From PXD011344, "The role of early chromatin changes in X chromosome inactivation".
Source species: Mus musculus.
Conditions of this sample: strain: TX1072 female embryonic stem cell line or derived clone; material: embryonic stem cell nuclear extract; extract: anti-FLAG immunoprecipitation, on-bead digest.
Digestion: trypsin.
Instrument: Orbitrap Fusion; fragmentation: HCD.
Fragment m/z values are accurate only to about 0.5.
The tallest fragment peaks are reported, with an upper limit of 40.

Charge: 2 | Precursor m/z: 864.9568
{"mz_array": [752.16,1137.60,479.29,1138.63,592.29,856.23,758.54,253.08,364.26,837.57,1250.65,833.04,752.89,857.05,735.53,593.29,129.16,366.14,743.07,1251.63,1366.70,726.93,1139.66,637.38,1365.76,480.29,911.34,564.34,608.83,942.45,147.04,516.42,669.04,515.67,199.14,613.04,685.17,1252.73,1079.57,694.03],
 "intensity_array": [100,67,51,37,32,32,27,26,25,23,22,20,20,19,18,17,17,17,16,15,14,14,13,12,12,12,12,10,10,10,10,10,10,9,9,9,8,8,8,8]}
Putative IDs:
1. LIHDLPEHHFETLK | secure
PTMs: none | Elemental formula: C80H121N21O22 | Precursor error: -0.3 ppm | Bond coverage: 7 of 13 | Protein's organism: Mus musculus | Residues whose order the peaks leave open: P6-H9, F10-T12
Ions assigned: 129.16 (y1-H2O+); 147.04 (y1+); 199.14 (a2+); 364.26 (b3+); 479.29 (b4+); 480.29 (b4+ iso1); 564.34 (a5+); 592.29 (b5+); 637.38 (y5+); 735.53 (b12++); 743.07 (y12-H2O++); 752.16 (y12++); 856.23 (p-H2O++); 1137.60 (y9+); 1138.63 (y9+ iso1); 1250.65 (y10+); 1251.63 (y10+ iso1); 1365.76 (y11+)